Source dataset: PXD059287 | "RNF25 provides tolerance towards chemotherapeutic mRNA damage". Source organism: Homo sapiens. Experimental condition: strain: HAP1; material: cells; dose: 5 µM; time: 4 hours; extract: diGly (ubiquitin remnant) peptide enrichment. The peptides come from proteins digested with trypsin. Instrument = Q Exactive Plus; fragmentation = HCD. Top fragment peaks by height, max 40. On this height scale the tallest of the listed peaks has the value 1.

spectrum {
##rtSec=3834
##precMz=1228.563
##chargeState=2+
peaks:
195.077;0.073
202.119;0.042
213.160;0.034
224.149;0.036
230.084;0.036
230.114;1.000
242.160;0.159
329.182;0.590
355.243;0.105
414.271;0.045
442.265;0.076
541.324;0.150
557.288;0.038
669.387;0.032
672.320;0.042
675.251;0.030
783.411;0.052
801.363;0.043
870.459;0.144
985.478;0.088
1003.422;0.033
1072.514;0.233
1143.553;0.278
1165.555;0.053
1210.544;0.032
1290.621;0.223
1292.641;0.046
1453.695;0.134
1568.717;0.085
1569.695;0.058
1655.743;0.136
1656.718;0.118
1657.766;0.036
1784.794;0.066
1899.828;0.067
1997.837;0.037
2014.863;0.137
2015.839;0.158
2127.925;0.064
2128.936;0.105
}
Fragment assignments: y2 +SK[Label:13C(6)15N(2)] (242.160), y3 +L (355.243), y4 +W (541.324), y5 +Q (669.387), y7 +SN (870.459), y8 +D (985.478), y9 +S (1072.514), y10 +A (1143.553), y11 +F (1290.621), y12 +Y (1453.695), y13 +D (1568.717), y14 +S (1655.743), y15 +E (1784.794), y16 +D (1899.828), y18 +ID (2127.925), b2 +TQ (230.114), b3 +V (329.182), b4 +I (442.265), b5 +D (557.288), b6 +D (672.320), b7 +E (801.363), b9 +SD (1003.422), y2-18 (224.149), a2 (202.119), a4 (414.271), int. VI (213.160), y18 M+1 (2128.936)
Top hit: TQVIDDESDYFASDSNQWLSK[Label:13C(6)15N(2)]
Posterior probability: 0.90
Lower-ranked matches: none
Modifications: a heavy SILAC label on K21 | Formula: C100[13C]6H154N24[15N]2O41 | Calculated monoisotopic mass: 2455.0907 Da | Bonds covered: 17 of 20 | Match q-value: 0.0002 | Organism: Homo sapiens | Stretches of unproven order: T1-Q2, S15-N16, S20-K21